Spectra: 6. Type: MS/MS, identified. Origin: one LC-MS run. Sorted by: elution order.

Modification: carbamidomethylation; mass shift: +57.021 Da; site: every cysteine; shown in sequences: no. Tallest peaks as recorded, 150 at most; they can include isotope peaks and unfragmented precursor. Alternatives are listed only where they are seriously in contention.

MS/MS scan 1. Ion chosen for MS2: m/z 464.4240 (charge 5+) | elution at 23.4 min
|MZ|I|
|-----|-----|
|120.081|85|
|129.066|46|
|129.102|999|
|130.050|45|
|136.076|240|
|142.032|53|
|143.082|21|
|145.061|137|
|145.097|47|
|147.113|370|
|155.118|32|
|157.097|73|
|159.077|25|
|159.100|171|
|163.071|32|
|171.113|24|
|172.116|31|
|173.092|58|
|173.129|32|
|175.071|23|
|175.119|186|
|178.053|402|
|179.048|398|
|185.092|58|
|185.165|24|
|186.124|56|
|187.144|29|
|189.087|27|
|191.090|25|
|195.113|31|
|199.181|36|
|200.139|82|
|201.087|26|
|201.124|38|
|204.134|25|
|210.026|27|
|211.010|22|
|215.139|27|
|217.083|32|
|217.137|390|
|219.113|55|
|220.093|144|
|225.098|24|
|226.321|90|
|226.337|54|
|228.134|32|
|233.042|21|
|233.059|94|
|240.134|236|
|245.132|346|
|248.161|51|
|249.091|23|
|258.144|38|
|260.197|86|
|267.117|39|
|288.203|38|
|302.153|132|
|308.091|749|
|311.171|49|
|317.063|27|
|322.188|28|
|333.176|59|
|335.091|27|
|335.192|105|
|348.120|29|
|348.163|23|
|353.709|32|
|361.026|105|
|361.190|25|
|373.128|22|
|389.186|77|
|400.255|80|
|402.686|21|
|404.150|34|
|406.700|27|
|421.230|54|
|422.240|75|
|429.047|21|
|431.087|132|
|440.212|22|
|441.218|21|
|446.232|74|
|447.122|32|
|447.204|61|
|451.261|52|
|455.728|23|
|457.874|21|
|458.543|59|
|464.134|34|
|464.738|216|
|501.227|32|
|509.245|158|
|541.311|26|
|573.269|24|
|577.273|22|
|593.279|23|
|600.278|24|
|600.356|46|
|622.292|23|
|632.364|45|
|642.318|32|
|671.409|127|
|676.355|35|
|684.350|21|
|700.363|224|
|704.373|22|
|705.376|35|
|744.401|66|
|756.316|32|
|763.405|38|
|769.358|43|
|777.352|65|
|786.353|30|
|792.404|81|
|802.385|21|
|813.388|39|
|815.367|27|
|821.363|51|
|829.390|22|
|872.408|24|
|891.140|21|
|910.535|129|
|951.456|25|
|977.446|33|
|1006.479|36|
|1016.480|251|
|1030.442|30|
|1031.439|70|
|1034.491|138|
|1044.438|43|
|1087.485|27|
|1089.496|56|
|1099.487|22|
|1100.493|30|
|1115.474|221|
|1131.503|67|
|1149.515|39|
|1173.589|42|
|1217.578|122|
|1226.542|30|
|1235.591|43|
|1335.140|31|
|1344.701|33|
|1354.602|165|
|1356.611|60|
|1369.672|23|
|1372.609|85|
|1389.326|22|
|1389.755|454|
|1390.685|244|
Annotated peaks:
y1	147.113
y2	248.161
y3	335.192
y5	593.279
y8	821.363
y10	1006.479
b2	249.091
y1-18	129.102
y4-17	447.204
b2-64	185.092
Plausible peptides:
- TM(+15.99)VVHEKQDDLGKGGNEESTK (90%)
Theoretical neutral mass: 2317.0856 Da | Taxon: Rattus norvegicus | Order taken from the database: T1-M2, V3-L11, G12-K13, G14-N16

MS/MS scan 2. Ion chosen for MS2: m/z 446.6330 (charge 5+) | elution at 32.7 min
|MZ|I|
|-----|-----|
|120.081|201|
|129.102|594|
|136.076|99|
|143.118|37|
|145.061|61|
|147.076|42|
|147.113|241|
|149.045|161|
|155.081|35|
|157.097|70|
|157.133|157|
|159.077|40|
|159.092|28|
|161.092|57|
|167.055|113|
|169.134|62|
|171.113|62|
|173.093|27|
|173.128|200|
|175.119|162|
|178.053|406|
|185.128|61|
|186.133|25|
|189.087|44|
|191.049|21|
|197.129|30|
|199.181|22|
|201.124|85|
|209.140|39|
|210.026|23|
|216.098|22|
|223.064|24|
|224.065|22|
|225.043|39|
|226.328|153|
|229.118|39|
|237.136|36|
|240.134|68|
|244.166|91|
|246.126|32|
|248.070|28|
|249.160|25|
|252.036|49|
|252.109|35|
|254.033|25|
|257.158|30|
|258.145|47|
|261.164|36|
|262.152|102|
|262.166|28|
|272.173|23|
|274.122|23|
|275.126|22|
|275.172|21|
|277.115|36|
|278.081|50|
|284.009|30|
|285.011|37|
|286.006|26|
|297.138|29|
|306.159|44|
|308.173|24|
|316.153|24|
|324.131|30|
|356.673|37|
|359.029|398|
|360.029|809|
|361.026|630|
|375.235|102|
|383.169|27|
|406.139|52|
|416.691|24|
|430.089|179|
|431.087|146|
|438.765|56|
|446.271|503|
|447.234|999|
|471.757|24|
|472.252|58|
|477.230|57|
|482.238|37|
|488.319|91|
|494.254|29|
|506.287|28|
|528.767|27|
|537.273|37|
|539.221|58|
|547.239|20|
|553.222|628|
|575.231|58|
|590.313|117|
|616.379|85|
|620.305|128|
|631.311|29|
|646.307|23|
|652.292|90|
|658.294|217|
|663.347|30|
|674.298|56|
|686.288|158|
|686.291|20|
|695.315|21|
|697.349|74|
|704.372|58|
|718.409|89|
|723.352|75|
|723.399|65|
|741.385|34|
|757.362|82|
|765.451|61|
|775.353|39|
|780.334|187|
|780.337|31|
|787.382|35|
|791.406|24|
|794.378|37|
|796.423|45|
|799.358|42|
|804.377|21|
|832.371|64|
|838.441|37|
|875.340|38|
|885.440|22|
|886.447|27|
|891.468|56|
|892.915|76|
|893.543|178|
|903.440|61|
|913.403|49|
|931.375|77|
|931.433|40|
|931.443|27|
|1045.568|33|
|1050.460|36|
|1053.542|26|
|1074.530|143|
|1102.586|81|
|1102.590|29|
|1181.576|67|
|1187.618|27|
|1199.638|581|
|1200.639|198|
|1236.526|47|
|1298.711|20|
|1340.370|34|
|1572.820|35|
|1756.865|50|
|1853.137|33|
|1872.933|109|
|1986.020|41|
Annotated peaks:
y1	147.113
y2	275.172
y4	477.230
y5	590.313
y6	718.409
y10	1045.568
y11	1102.586
y12	1199.638
y13	1298.711
y15	1572.820
y18	1872.933
y19	1986.020
b2	157.097
b8	794.378
b9	931.433
y2-17	258.145
y3-17^2+	173.093
a2	129.102
a9	903.440
y12 isotope	1200.639
Plausible peptides:
- VGSLDNAHHVPGGGNVKIDSQK (99%)
Theoretical neutral mass: 2228.1298 Da | Taxon: Rattus norvegicus | Order taken from the database: V1-G2, D5-A7, G13-V16, D19-S20
Probable co-eluting peptide: TGEHNFVSCMR, charge 3, m/z 446.53; its peaks: b2 159.077, y1 175.119, y2 306.159, b5 539.221, y4 553.222, y5 652.292, b6 686.288, y6 799.358, y7 913.403, y8 1050.460, y10 1236.526

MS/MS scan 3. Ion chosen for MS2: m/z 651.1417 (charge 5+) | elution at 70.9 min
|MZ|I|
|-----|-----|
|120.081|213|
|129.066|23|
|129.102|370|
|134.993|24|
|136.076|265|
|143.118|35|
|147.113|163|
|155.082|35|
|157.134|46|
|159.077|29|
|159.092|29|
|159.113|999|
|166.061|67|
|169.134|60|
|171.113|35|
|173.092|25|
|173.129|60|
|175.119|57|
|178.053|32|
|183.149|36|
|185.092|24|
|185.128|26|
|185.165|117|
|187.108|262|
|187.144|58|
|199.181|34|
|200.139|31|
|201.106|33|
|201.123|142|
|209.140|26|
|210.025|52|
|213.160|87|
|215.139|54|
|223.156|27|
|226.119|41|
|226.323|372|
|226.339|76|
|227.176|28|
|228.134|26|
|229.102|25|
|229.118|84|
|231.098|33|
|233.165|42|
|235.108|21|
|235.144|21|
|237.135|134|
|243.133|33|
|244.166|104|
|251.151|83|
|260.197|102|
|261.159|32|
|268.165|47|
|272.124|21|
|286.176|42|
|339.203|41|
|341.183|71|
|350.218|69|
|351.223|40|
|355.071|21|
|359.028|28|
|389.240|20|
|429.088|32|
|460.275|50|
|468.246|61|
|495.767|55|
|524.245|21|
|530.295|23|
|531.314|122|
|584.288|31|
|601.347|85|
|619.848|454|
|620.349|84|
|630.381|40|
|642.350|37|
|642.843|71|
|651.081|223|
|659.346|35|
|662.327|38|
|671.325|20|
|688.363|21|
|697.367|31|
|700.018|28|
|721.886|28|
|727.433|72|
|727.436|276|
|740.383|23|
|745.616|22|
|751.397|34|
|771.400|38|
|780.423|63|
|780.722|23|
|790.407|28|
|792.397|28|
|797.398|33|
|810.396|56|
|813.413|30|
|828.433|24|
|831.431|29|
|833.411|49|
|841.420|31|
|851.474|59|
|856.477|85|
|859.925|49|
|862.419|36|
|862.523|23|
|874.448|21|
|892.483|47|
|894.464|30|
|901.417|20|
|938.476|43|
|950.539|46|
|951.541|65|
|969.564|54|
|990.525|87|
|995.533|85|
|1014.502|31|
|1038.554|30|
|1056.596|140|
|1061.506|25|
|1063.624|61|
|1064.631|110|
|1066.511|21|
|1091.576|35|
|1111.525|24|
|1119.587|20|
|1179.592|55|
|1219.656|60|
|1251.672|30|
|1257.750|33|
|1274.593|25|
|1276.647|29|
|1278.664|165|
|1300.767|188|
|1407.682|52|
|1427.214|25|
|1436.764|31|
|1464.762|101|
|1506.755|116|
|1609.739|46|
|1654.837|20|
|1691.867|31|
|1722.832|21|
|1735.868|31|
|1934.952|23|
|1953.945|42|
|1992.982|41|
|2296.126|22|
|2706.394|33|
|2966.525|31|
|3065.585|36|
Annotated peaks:
y1	147.113
y2	260.197
y3	389.240
y4	460.275
y5	531.314
y6	630.381
y7	727.436
y8	856.477
y9	969.564
y10	1056.596
y11	1219.656
y14^2+	780.423
y16^2+	894.464
y21^3+	771.400
y22^3+	790.407
y25	2706.394
y26^2+	1427.214
y27	2966.525
y28	3065.585
b2	187.108
b3	286.176
b14	1464.762
y1-18	129.102
b3-18	268.165
a2	159.113
a14	1436.764
int DGV	272.124
int PVAA	339.203
int PDK	341.183
int PVAAE	468.246
imm(Y)	136.076
Plausible peptides:
- SVVLM(+15.99)SHLGRPDGVPMPDKYSLEPVAAELK (98%)
Theoretical neutral mass: 3250.6730 Da | Taxon: Rattus norvegicus | Order taken from the database: S1-V2, S6-L8, R10-V14, P15-M16, P17-K19
Probable co-eluting peptide: DLLTAYYDVDYEKNTK, charge 3, m/z 650.98; its peaks: b2 229.118, y9 1111.525, y10 1274.593, y13 1609.739, y14 1722.832

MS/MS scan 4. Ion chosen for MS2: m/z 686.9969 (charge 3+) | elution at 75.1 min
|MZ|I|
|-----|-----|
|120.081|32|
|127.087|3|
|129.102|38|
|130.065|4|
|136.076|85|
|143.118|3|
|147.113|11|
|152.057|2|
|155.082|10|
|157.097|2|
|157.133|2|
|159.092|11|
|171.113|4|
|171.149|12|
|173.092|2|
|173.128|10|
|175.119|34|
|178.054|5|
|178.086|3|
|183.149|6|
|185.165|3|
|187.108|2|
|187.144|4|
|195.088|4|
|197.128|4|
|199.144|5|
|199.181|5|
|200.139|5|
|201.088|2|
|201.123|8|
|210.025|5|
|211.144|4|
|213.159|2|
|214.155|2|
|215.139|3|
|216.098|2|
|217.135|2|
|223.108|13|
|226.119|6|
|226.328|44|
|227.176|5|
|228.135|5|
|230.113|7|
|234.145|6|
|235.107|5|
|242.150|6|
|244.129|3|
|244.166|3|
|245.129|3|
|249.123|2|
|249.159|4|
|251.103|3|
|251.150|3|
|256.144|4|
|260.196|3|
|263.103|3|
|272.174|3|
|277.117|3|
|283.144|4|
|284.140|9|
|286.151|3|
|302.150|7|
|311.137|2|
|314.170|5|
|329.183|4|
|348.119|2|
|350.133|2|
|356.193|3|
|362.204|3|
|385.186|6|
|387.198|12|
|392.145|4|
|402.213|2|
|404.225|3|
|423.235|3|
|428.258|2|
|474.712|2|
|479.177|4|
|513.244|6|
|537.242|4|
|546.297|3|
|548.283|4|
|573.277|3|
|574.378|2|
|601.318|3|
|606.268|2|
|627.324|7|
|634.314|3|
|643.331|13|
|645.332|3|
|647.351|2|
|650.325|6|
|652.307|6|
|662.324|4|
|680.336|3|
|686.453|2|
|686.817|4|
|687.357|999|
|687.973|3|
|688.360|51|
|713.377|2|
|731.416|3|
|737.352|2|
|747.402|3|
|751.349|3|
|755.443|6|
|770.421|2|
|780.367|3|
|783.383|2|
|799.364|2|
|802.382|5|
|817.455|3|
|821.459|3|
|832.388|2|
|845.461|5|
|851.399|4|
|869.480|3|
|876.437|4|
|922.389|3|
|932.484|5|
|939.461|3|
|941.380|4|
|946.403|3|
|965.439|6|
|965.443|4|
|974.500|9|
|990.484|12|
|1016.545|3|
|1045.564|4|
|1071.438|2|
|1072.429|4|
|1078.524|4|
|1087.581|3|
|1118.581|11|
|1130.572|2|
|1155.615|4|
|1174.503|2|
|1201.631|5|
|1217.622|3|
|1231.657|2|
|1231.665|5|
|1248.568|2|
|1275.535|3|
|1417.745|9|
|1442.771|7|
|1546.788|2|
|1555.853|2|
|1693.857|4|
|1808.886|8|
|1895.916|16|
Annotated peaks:
y1	147.113
y2	234.145
y5	634.314
y6	747.402
y7	876.437
y8	990.484
y9	1118.581
y10	1231.665
y11	1417.745
y12	1546.788
y13	1693.857
y14	1808.886
y15	1895.916
b2	251.103
y1-18	129.102
y15-18^2+	939.461
b3-18	348.119
a2	223.108
int SDF	350.133
int DFE	392.145
int SDFE	479.177
imm(F)	120.081
imm(Y)	136.076
imm(W)	159.092
Plausible peptides:
- YSDFEWLKNELERDSK (99%)
Theoretical neutral mass: 2057.9694 Da | Order taken from the database: E12-D14

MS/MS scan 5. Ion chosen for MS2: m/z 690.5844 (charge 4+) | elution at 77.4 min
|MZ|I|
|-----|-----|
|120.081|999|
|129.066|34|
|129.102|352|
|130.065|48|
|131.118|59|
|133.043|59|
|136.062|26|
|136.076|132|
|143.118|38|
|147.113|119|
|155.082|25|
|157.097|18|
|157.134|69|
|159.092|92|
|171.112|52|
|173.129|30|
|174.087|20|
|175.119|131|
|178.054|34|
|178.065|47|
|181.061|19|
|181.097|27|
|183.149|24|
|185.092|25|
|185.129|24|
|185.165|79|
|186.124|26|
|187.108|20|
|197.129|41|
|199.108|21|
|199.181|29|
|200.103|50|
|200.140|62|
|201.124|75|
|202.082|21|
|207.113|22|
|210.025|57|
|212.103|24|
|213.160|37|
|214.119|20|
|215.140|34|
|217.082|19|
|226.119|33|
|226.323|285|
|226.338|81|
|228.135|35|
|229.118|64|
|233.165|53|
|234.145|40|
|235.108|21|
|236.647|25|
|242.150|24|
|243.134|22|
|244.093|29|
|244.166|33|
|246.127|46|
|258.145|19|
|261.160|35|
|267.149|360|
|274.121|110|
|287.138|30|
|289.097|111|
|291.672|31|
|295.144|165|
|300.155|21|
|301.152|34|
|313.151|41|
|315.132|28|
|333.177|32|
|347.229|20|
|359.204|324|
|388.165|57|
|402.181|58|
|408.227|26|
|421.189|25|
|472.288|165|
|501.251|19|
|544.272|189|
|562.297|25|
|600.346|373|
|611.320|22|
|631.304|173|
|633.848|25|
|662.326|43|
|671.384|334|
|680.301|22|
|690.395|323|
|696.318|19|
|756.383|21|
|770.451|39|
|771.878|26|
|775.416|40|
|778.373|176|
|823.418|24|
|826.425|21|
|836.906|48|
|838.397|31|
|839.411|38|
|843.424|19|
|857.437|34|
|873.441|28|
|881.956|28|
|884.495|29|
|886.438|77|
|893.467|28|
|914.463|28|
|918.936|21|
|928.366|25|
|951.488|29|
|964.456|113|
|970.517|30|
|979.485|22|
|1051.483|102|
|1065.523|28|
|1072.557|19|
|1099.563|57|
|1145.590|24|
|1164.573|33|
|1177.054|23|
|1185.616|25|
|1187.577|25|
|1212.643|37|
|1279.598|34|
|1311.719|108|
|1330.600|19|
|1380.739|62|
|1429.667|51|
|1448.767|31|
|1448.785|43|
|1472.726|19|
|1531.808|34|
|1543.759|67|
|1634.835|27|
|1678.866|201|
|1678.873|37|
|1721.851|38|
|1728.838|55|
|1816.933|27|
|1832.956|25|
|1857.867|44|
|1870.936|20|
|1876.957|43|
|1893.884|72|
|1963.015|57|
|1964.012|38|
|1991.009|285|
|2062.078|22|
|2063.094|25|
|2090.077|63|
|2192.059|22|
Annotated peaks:
y1	147.113
y3	333.177
y5	544.272
y6	631.304
y7	778.373
y8	964.456
y9	1051.483
y10	1164.573
y11	1279.598
y15	1721.851
y16^2+	918.936
y17	1893.884
y20	2192.059
b2	295.144
b3	408.227
b5	696.318
y1-18	129.102
y2-18	258.145
a2	267.149
int VAG	228.135
int AGD	244.093
int AGDA	315.132
int CQV	388.165
int LCQ	402.181
int FLC	421.189
int LCQV	501.251
imm(F)	120.081
imm(C(cam))	133.043
imm(W)	159.092
Plausible peptides:
- FFLCQVAGDAKDKDISWFSPNGEK (99%)
Theoretical neutral mass: 2758.3061 Da | Taxon: Rattus norvegicus | Order taken from the database: V6-A7, A10-K13, P20-N21, G22-E23
Probable co-eluting peptide: LDLERETIELVHTEPTNVAQLPSR, charge 4, m/z 690.87; its peaks: y1 175.119, b2 229.118, y3 359.204, y4 472.288, y5 600.346, y6 671.384, y7 770.451, b7 857.437, y8 884.495, b8 970.517, b9 1099.563, b10 1212.643, b11 1311.719, b12 1448.767, b14 1678.866, b16 1876.957, b17 1991.009, b18 2090.077

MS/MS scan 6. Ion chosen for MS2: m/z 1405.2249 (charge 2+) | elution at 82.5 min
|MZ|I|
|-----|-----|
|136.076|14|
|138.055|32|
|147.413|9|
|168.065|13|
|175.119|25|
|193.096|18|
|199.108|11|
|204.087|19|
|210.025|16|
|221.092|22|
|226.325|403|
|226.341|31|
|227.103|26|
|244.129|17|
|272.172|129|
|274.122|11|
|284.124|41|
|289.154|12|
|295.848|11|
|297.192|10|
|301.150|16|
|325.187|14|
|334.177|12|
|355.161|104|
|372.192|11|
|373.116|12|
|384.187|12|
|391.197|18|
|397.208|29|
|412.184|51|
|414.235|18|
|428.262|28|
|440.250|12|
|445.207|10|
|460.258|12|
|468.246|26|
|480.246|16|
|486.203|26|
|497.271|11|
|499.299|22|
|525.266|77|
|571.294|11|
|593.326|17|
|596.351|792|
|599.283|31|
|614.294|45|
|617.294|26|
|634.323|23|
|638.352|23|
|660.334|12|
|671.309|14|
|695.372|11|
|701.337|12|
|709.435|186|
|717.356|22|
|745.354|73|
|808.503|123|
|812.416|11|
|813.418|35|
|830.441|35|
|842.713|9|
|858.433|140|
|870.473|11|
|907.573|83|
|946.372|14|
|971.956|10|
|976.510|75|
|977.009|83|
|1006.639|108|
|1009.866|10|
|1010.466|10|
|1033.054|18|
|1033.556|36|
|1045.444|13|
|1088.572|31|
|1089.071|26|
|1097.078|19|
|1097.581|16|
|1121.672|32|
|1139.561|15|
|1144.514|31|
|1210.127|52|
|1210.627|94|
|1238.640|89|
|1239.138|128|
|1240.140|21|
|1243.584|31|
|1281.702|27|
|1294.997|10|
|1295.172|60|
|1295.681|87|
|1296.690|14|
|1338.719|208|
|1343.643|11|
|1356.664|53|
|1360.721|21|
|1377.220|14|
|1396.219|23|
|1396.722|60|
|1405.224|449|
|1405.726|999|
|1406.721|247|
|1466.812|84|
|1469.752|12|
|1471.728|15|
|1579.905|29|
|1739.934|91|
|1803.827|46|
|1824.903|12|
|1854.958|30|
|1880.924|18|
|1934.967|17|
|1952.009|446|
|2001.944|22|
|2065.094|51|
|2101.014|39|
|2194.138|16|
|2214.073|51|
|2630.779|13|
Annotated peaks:
y1	175.119
y2	272.172
y4	428.262
y5	499.299
y6	596.351
y7	709.435
y8	808.503
y9	907.573
y10	1006.639
y11	1121.672
y12	1281.702
y13	1338.719
y14	1466.812
y15	1579.905
y16	1739.934
y16^2+	870.473
y17	1854.958
y18	1952.009
y18^2+	976.510
y19	2065.094
y19^2+	1033.054
y20^2+	1097.078
y22^2+	1210.127
y23^2+	1238.640
y24^2+	1295.172
b2	221.092
b3	334.177
b4	391.197
b6	617.294
b7	745.354
b8	858.433
b12	1343.643
b13	1471.728
b18	2001.944
b19	2101.014
y18-17	1934.967
y20-17^2+	1088.572
b6-18	599.283
a2	193.096
a7	717.356
a8	830.441
precursor-18^2+	1396.219
precursor-17^2+	1396.722
precursor^2+	1405.224
int PE-28	199.108
int PE	227.103
int CL	274.122
int GPE	284.124
int PAGV	325.187
int PEQ	355.161
int PDC	373.116
int LGPE	397.208
int GPEQ	412.184
int PEQL	468.246
int LPDC	486.203
int PDCLK	614.294
imm(Y)	136.076
y18^2+ isotope	977.009
y19^2+ isotope	1033.556
y20-17^2+ isotope	1089.071
y20^2+ isotope	1097.581
y22^2+ isotope	1210.627
y23^2+ isotope	1239.138
y24^2+ isotope	1295.681
precursor^2+ isotope	1405.726
Plausible peptides:
- GYLGPEQLPDCLKGCDVVVIPAGVPR (99%)
Theoretical neutral mass: 2808.4303 Da | Order taken from the database: G1-Y2, P5-E6, G23-V24

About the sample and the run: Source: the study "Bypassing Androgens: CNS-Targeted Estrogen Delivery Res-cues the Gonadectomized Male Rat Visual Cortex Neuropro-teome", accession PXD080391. Species sampled: Rattus norvegicus. Sample details: strain: Brown Norway; material: visual cortex. Protease: trypsin. Instrument of acquisition: Orbitrap Exploris 480.